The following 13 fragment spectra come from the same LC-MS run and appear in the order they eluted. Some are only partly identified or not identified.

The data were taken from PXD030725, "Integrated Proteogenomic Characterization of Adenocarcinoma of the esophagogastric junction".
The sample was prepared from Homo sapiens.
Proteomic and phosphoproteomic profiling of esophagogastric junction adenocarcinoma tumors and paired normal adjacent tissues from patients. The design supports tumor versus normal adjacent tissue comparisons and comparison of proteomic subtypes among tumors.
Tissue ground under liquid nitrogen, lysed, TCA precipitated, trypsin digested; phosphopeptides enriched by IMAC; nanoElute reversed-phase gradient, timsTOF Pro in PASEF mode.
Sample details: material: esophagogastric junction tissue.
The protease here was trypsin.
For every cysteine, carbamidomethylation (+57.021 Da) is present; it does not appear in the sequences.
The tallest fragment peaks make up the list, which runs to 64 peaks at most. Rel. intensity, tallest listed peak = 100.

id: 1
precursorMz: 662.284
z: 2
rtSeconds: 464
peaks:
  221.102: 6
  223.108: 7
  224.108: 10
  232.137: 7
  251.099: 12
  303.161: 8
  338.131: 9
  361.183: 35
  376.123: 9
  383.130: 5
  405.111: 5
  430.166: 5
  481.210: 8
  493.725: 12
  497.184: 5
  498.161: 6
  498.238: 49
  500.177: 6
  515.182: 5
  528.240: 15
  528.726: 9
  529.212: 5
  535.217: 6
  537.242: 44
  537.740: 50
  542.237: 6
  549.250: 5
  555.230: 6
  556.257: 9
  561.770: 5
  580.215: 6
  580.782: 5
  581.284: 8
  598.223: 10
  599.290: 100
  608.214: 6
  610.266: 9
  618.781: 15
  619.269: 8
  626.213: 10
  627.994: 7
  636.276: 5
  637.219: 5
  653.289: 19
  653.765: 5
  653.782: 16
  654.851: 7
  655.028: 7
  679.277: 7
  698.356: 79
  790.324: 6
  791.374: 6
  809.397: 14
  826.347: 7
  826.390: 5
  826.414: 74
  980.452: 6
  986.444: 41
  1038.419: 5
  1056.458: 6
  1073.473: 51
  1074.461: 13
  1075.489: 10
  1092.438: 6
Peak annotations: 1073.473 = y(9); 537.740 = y(9)++ iso1; 537.242 = y(9)++; 986.444 = y(8); 361.183 = internal FVN; 653.289 = parent-H2O++; 653.782 = parent-NH3++; 528.240 = y(9)-H2O++; 251.099 = b(2); 493.725 = y(8)++; 610.266 = y(10)-NH3++; 528.726 = y(9)-NH3++; 338.131 = b(3); 223.108 = a(2); 232.137 = y(2); 1092.438 = b(9); 1056.458 = y(9)-NH3
First choice: SYSFVNSFCGR, probability 40%; else SSYFVNSFCGR, probability 35%
Two adjacent residues could be the other way round.

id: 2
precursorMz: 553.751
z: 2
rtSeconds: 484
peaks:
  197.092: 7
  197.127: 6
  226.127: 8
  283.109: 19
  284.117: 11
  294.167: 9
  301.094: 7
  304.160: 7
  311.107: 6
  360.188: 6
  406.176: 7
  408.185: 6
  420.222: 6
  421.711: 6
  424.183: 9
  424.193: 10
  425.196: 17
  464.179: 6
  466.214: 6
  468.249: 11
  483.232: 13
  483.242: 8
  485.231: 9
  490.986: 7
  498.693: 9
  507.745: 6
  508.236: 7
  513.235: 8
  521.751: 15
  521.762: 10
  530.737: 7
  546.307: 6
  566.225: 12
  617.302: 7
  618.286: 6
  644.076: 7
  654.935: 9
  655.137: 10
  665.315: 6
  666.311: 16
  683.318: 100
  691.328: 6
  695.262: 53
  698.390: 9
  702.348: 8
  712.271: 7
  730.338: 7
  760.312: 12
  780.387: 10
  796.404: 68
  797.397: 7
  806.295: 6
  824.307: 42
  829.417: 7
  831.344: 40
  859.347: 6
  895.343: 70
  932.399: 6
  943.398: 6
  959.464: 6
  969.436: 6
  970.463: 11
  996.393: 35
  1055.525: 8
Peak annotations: 683.318 = y(6); 796.404 = y(7); 283.109 = a(2); 424.193 = b(3); 294.167 = y(2)-H2O; 483.242 = y(4); 406.176 = b(3)-H2O; 311.107 = b(2); 932.399 = b(8); 959.464 = y(8); 665.315 = y(6)-H2O; 466.214 = y(4)-NH3
First choice: M[Oxidation]YIEAGNHR, probability 95%
Molecular formula: C46H71N15O15S; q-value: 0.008

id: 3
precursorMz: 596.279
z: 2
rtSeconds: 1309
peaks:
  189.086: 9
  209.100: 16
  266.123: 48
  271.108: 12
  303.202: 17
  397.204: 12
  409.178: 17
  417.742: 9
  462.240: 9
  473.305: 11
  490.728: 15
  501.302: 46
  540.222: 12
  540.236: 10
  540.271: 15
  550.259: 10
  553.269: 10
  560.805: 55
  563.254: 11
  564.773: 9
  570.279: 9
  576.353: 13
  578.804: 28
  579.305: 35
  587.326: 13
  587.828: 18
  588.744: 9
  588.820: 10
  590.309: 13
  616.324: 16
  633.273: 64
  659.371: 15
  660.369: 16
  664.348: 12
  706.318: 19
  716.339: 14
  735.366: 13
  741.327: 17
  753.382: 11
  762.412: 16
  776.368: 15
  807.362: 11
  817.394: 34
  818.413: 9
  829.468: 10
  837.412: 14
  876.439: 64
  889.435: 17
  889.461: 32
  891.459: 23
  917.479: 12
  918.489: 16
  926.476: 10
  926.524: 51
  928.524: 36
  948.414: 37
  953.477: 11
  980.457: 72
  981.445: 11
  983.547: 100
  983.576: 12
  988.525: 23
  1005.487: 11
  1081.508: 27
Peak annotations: 876.439 = y(7); 501.302 = y(4); 616.324 = y(5); 1005.487 = y(8)
First choice: WEPYDPEKK, probability 90%
Molecular formula: C56H78N12O17; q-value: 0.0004

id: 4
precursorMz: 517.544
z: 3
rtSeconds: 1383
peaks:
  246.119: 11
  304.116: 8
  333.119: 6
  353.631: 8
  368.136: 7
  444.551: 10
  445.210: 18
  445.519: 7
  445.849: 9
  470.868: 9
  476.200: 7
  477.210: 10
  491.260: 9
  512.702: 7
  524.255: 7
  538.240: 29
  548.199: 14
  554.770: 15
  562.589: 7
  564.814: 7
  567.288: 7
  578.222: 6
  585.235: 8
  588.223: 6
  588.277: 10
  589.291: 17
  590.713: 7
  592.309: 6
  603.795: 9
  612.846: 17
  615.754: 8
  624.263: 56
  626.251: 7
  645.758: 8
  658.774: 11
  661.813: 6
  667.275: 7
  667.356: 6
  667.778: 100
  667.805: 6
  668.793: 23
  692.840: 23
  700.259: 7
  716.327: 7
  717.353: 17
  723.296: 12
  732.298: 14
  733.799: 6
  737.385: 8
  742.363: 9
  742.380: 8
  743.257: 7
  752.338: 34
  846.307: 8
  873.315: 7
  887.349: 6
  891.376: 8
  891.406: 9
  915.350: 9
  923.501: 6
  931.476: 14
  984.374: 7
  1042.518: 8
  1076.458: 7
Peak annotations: 667.778 = y(11)++; 624.263 = y(10)++; 752.338 = y(6); 538.240 = y(8)++; 445.210 = y(7)++; 732.298 = y(12)++; 723.296 = y(12)-H2O++; 658.774 = y(11)-H2O++; 491.260 = y(4); 304.116 = b(3); 615.754 = y(10)-NH3++; 333.119 = internal CTA; 592.309 = y(5)
First choice: SESGDWHCTASWK, probability 99%
Molecular formula: C66H91N19O23S; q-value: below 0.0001

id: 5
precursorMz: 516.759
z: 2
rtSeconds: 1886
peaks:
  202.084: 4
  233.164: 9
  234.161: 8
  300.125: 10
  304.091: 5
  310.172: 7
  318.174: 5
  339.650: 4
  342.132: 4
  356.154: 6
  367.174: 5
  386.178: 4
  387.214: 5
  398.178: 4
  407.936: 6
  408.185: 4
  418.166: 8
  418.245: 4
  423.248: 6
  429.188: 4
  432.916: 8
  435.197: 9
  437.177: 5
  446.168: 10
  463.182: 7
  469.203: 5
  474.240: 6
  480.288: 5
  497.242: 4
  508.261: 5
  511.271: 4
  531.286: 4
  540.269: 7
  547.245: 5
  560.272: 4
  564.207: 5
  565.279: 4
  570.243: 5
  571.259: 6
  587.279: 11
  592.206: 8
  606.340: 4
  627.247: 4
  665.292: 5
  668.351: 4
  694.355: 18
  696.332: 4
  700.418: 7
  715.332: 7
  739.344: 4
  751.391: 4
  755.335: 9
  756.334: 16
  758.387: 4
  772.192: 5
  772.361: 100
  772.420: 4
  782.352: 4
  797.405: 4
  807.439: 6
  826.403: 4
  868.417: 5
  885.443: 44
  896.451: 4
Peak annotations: 772.361 = y(6); 885.443 = y(7); 587.279 = y(4); 300.125 = internal GQN; 233.164 = a(2); 755.335 = y(6)-NH3; 715.332 = y(5); 310.172 = y(2); 318.174 = b(3); 570.243 = y(4)-NH3; 868.417 = y(7)-NH3; 560.272 = b(5)
First choice: FLGQNYYK, probability 99%
Molecular formula: C50H69N11O13; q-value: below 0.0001

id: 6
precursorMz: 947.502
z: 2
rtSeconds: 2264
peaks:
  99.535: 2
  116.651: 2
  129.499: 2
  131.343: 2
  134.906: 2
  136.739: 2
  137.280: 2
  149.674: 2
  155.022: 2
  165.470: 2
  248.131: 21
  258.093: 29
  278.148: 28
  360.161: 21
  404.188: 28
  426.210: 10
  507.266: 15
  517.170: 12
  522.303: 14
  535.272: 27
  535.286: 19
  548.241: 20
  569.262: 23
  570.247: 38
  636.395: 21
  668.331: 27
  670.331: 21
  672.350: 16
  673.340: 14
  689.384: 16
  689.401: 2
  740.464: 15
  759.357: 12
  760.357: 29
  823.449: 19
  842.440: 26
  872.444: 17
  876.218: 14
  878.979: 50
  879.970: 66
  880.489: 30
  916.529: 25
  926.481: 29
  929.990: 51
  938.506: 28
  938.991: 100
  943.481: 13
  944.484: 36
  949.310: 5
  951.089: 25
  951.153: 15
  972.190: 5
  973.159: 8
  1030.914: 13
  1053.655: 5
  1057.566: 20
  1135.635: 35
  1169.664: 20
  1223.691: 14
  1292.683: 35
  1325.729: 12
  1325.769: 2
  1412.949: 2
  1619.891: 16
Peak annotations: 938.991 = parent-NH3++; 878.979 = y(15)++; 1135.635 = y(10); 404.188 = b(3)-H2O; 938.506 = parent-H2O++; 535.272 = b(4); 668.331 = y(5); 569.262 = y(4); 1169.664 = b(10); 872.444 = b(7); 1619.891 = y(14); 943.481 = b(8); 759.357 = b(6); 1325.729 = b(12)
First choice: HHFLHSLALLGVPHCR, probability 99%
Molecular formula: C86H132N28O19S; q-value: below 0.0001

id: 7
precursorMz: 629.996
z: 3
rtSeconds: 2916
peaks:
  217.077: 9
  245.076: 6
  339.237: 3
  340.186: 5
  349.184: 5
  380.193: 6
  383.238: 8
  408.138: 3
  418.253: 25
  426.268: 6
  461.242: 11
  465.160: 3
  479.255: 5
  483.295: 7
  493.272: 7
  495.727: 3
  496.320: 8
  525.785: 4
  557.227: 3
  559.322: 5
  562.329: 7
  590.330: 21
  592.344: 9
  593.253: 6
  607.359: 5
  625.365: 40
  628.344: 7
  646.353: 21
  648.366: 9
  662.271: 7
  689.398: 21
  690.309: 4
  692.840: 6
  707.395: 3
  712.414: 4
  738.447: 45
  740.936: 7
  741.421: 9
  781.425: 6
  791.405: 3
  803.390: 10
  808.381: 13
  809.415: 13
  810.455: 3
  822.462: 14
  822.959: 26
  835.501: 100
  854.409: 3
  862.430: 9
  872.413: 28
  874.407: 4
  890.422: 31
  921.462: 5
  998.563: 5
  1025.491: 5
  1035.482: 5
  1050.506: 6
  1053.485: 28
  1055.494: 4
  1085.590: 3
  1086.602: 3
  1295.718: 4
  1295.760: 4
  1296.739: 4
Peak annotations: 835.501 = y(7); 738.447 = y(6); 625.365 = y(5); 890.422 = b(8); 1053.485 = b(9); 872.413 = b(8)-H2O; 822.959 = y(14)++ iso1; 418.253 = y(7)++; 590.330 = internal PLEIH; 689.398 = internal PLEIHV; 822.462 = y(14)++; 803.390 = b(7); 648.366 = y(11)++; 862.430 = b(15)-H2O++; 496.320 = y(4); 383.238 = y(3); 740.936 = y(13)++; 493.272 = internal LEIH; 380.193 = internal EIH; 426.268 = internal KPLS; 245.076 = b(2); 593.253 = b(5); 607.359 = y(5)-H2O; 1025.491 = a(9); 998.563 = y(8); 340.186 = internal PLE; 1035.482 = b(9)-H2O; 349.184 = internal YGK; 690.309 = b(6); 712.414 = y(12)++; 1295.718 = y(11); 408.138 = b(3); 465.160 = b(4); 1086.602 = y(9) iso1; 339.237 = internal KPL; 1085.590 = y(9)
First choice: DEYGKPLSYPLEIHVK, probability 99%
Molecular formula: C88H134N20O26; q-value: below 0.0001

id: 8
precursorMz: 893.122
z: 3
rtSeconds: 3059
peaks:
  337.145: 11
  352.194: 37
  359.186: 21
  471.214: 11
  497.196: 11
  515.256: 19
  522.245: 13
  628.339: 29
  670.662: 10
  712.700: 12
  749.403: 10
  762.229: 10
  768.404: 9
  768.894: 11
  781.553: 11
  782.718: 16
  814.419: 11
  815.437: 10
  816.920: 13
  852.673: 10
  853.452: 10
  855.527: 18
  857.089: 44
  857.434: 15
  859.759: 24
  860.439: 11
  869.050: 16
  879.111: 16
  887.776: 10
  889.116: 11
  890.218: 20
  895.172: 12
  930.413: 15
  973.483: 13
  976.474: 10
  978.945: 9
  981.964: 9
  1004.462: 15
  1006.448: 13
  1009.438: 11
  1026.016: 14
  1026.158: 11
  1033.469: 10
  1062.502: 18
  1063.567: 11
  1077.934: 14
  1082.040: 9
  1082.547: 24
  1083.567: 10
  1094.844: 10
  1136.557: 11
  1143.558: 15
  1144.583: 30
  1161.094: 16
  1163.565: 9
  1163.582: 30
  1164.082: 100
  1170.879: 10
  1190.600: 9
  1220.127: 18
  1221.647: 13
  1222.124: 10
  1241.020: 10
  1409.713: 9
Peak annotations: 352.194 = b(3); 1163.582 = y(21)++; 628.339 = b(5); 359.186 = y(3); 515.256 = b(4); 1143.558 = y(11); 1082.040 = y(20)++
First choice: THIYIQTDITGYKPAPGDLAYPDK, probability 90%
Molecular formula: C123H185N29O38; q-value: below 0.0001

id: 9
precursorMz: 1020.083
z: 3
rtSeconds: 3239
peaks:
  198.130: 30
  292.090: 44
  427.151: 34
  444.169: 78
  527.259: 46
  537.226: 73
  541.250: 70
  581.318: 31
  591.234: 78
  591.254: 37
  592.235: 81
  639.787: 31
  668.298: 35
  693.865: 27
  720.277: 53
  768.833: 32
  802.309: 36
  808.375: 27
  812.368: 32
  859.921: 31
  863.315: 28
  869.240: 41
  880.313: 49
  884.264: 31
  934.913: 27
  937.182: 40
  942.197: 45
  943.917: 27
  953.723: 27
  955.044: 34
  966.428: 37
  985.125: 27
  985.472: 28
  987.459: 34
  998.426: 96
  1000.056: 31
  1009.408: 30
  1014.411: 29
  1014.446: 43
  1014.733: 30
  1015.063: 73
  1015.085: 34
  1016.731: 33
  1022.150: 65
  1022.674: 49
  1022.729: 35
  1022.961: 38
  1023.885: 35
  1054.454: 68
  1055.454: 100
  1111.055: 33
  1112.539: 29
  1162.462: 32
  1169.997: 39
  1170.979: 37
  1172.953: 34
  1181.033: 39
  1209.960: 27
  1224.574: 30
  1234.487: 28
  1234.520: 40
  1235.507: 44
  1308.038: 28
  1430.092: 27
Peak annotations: 1055.454 = y(9)-H2O; 444.169 = b(4); 591.234 = b(5); 537.226 = y(9)++; 541.250 = y(4); 1054.454 = y(18)++; 720.277 = b(6); 880.313 = b(7); 1234.520 = y(21)++; 1169.997 = y(20)++; 427.151 = b(4)-NH3; 812.368 = y(7); 1014.411 = parent-NH3+++; 1308.038 = y(22)++; 1430.092 = y(24)++
First choice: AQDEFECANGECINFSLTCDGVPHCK, probability 90%
Molecular formula: C125H188N36O46S4; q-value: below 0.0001

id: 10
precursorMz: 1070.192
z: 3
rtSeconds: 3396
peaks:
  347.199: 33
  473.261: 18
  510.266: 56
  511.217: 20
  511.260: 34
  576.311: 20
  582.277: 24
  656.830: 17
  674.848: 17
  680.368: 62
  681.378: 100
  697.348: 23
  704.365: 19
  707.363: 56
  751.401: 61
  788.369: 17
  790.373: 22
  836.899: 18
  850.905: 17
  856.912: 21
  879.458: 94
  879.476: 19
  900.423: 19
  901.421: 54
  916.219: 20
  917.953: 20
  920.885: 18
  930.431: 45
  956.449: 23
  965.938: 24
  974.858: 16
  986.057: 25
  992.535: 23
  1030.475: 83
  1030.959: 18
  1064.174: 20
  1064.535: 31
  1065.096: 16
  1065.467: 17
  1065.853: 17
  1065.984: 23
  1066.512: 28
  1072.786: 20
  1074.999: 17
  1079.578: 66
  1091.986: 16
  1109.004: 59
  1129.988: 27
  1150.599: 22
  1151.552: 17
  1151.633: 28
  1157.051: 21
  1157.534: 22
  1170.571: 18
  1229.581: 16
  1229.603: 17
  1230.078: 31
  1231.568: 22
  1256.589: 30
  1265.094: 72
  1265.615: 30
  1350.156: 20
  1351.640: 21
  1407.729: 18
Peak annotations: 1265.094 = b(24)++; 1079.578 = y(10); 680.368 = y(6); 751.401 = y(7); 1109.004 = b(21)++; 510.266 = y(4); 901.421 = b(16)++; 347.199 = y(3); 1230.078 = b(23)++ iso1; 1064.535 = parent-NH3+++; 1256.589 = b(24)-NH3++; 697.348 = b(13)-H2O++; 956.449 = b(18)-H2O++; 992.535 = y(9); 1150.599 = y(11); 1157.051 = b(22)-NH3++; 1064.174 = parent-H2O+++; 1350.156 = b(26)++; 704.365 = y(14)++; 879.476 = y(8); 1407.729 = y(14); 850.905 = b(15)++; 1229.581 = b(23)++
First choice: VEGQLGCKPEVTIECTGAEASIQAGIYATR, probability 90%
Molecular formula: C135H222N38O48S2; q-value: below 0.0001

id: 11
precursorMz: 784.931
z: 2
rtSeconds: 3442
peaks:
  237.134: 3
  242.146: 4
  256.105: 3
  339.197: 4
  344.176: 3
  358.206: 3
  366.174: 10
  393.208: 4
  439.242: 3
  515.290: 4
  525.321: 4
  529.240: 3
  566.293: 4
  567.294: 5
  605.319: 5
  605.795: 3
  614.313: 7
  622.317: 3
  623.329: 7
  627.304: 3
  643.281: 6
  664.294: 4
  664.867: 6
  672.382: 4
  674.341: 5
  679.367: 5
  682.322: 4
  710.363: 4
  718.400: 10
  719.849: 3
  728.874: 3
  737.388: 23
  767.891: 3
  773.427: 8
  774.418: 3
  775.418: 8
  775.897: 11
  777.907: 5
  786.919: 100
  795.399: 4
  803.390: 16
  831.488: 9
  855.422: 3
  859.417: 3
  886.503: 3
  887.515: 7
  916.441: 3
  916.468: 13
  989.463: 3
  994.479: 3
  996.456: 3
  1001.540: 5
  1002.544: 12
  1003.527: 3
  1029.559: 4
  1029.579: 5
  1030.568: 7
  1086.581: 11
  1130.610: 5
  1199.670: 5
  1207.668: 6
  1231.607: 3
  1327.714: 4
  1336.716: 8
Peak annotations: 803.390 = y(6); 916.468 = y(7); 1086.581 = y(9); 674.341 = y(5); 1199.670 = y(10); 242.146 = b(2); 1327.714 = y(11); 1029.559 = y(8); 515.290 = y(8)++
First choice: LQQLGLLEEEQLR, probability 90%
Molecular formula: C68H117N19O23; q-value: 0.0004

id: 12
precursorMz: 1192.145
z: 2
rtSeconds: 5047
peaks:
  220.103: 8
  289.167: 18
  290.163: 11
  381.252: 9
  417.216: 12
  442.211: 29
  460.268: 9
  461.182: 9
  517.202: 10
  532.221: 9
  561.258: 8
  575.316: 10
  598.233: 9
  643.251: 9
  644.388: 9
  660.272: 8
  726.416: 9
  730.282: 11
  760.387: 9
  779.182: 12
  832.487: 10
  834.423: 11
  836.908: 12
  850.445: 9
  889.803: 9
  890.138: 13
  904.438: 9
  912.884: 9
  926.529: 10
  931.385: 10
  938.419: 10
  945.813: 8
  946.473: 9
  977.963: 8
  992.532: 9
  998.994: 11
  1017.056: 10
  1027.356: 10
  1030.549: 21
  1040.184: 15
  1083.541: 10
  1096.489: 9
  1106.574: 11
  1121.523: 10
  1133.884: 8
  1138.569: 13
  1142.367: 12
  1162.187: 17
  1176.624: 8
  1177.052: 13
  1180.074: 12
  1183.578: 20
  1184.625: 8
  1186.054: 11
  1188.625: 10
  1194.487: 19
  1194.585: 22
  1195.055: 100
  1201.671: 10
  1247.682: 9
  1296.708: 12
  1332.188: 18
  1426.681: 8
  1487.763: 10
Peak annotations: 1030.549 = y(10); 289.167 = y(2); 417.216 = y(3); 1296.708 = b(12); 730.282 = b(7)-NH3; 926.529 = y(18)++; 461.182 = b(4); 643.251 = b(6)-NH3; 726.416 = y(6)-H2O; 532.221 = b(5); 660.272 = b(6)
First choice: NAQM[Oxidation]AQSPILLLGGAASTLLQNR, probability 90%
Molecular formula: C101H175N31O33S; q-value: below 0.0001

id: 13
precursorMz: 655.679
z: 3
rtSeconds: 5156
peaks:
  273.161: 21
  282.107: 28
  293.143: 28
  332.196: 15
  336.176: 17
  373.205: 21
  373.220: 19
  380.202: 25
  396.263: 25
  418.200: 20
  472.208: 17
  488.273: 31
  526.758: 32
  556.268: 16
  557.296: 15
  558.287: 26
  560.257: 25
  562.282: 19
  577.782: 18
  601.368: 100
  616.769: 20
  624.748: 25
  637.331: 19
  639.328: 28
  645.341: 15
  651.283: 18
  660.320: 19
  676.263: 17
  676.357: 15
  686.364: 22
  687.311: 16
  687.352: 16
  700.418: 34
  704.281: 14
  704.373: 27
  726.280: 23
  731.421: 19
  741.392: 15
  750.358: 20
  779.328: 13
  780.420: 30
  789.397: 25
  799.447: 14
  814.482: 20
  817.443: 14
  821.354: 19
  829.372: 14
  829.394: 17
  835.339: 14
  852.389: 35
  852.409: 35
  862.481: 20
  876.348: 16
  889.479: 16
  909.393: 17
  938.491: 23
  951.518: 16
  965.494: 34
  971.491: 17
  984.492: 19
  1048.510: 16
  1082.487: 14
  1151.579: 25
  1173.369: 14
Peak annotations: 601.368 = y(5); 852.409 = b(7); 965.494 = b(8); 1151.579 = b(9); 418.200 = b(7)-NH3++; 814.482 = y(7)
First choice: CNLHLVDIWNVIEALR, probability 90%
Molecular formula: C88H141N25O24S; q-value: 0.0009